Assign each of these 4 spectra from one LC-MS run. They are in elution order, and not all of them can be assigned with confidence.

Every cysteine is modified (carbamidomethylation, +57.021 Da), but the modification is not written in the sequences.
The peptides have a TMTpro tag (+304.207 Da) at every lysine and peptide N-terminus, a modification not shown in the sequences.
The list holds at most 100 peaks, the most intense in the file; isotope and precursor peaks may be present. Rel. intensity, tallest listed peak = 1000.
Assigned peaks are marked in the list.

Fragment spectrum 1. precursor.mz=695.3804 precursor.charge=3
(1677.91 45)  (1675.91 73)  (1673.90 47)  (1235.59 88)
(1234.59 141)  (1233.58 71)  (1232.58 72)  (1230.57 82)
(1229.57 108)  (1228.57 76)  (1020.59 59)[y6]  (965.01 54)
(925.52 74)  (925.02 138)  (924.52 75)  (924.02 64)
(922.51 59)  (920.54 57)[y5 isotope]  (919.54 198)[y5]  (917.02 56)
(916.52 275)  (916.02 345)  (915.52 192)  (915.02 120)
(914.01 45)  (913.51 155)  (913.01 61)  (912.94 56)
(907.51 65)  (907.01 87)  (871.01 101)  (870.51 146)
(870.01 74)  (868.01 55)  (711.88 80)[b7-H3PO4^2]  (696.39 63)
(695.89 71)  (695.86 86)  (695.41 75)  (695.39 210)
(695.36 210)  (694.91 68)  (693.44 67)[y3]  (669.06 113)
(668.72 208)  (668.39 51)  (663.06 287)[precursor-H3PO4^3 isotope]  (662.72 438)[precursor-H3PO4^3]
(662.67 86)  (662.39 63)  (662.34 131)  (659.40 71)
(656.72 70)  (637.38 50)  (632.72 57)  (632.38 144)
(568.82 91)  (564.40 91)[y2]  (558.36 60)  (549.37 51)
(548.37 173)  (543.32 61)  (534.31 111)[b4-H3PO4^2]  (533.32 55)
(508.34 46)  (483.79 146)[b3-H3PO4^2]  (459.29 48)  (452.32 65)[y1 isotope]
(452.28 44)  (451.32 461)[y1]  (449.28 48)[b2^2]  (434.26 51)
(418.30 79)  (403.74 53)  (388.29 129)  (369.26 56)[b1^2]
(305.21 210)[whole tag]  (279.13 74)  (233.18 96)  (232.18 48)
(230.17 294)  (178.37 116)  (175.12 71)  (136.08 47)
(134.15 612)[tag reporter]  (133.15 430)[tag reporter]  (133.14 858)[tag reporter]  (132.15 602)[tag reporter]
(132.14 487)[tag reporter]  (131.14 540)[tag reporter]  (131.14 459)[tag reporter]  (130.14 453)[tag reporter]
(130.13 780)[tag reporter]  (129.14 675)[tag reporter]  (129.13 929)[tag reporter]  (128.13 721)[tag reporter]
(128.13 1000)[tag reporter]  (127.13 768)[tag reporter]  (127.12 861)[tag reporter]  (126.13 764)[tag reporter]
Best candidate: KCS(ph)TPEEIK
Probability correct: 0.80
Alternative assignments: KCST(ph)PEEIK (prob. 0.20)
The peaks do not settle the modification site.
Protein match: Destrin (Dstn, Q9R0P5)

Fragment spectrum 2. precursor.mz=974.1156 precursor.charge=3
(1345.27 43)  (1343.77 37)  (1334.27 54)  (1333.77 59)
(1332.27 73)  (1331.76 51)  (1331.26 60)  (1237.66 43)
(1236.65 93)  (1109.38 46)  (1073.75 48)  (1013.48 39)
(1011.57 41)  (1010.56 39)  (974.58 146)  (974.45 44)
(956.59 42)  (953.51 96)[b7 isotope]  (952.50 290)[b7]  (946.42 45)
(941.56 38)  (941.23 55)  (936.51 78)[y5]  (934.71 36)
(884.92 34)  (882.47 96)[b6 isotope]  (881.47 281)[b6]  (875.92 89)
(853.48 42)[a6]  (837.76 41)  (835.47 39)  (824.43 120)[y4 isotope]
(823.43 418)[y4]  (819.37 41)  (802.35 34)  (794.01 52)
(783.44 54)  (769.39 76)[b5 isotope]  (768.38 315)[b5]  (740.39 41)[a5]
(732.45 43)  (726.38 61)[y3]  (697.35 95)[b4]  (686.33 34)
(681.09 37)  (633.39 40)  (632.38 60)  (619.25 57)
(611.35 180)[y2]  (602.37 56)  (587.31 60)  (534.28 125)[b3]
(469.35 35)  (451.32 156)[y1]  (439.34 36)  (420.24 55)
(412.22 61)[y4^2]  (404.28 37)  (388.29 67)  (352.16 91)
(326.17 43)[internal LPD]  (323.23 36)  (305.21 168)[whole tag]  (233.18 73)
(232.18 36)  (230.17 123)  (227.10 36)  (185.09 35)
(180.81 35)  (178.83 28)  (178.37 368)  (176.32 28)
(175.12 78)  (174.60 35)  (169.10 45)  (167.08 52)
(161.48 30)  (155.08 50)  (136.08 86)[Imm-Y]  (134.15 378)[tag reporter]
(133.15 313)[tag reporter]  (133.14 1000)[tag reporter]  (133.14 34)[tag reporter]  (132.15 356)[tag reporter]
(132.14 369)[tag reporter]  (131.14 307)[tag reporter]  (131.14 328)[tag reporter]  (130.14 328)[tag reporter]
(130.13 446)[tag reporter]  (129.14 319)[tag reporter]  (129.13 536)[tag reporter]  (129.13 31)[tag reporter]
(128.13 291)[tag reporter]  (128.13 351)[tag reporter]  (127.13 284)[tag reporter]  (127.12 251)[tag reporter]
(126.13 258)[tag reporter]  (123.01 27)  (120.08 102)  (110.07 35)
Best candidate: GGDYALAPGS(ph)QTS(ph)DLSLPDCK
Probability correct: 0.30
Alternative assignments: GGDYALAPGS(ph)QTSDLS(ph)LPDCK (prob. 0.20); GGDYALAPGS(ph)QT(ph)SDLSLPDCK (prob. 0.15); GGDYALAPGSQTS(ph)DLS(ph)LPDCK (prob. 0.15)
The peaks do not settle the modification site.

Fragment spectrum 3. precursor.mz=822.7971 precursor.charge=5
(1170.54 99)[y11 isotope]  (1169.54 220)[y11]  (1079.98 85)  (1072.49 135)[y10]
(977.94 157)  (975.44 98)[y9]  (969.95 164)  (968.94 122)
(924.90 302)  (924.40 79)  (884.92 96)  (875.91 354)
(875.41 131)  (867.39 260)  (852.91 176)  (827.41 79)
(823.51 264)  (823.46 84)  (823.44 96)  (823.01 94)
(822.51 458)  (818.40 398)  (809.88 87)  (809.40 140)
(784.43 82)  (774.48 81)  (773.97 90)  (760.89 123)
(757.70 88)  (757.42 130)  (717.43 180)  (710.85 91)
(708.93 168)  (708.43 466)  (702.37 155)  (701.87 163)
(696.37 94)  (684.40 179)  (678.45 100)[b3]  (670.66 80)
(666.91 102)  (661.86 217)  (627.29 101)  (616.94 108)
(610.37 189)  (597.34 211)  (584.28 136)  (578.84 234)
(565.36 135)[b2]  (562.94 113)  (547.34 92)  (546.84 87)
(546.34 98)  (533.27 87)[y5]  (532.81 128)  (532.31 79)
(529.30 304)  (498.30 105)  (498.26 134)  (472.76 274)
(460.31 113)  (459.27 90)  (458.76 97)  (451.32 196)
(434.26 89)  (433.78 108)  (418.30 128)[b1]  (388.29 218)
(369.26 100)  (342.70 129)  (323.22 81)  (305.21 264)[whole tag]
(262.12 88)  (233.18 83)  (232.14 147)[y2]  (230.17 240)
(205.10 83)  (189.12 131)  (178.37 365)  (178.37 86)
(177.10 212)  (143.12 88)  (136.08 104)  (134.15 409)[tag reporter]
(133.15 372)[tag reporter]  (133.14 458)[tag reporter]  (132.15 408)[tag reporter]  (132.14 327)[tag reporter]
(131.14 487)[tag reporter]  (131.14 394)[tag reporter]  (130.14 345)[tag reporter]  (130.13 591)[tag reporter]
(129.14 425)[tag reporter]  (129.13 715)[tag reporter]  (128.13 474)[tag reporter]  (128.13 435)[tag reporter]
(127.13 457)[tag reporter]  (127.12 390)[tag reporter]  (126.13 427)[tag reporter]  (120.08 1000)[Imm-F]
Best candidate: LFLDS(ph)SGSPSSLNVTEETMKEPPPETDSVDGR
Probability correct: 0.40
Alternative assignments: LFLDSSGS(ph)PSSLNVTEETMKEPPPETDSVDGR (prob. 0.25); LFLDSS(ph)GSPSSLNVTEETMKEPPPETDSVDGR (prob. 0.15)
The peaks do not settle the modification site.
Protein match: Ligand dependent nuclear receptor corepressor (Lcor, A0A571BF12)

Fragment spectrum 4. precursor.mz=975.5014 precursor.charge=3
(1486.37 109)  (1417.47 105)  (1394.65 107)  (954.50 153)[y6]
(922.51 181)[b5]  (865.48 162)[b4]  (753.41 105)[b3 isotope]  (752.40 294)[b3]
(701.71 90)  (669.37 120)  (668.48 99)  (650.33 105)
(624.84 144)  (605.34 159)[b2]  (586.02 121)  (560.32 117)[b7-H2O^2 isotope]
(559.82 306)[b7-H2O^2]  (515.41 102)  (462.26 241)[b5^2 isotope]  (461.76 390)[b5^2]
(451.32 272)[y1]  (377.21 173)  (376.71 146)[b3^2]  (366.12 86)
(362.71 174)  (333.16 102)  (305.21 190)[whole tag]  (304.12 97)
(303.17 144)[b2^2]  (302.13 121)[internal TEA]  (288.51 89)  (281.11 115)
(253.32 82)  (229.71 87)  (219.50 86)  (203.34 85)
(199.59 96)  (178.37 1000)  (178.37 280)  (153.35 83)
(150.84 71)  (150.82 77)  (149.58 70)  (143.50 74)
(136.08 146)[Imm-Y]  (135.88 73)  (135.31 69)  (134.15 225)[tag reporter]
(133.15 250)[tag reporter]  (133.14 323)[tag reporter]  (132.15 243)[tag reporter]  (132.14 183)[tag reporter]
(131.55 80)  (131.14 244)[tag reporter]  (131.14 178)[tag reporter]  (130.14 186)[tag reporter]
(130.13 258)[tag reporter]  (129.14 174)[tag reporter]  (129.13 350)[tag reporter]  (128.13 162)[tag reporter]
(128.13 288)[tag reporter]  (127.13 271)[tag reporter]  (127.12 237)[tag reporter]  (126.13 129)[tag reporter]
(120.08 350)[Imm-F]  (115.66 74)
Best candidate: HYFIGITEAVWDYASGTEEK
Probability correct: 0.90
Elemental formula: C123[13C]14H200N26[15N]4O40
Protein match: Ceruloplasmin (Cp, Q61147)

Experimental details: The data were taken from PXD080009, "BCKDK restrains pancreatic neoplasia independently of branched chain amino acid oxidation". The sample was taken from Mus musculus. Conditions of this sample: material: pancreas tissue; extract: phosphopeptide enrichment (Fe-NTA). The proteins underwent trypsin digestion. Peptides were fragmented with HCD and the spectra were recorded on Orbitrap Fusion Lumos.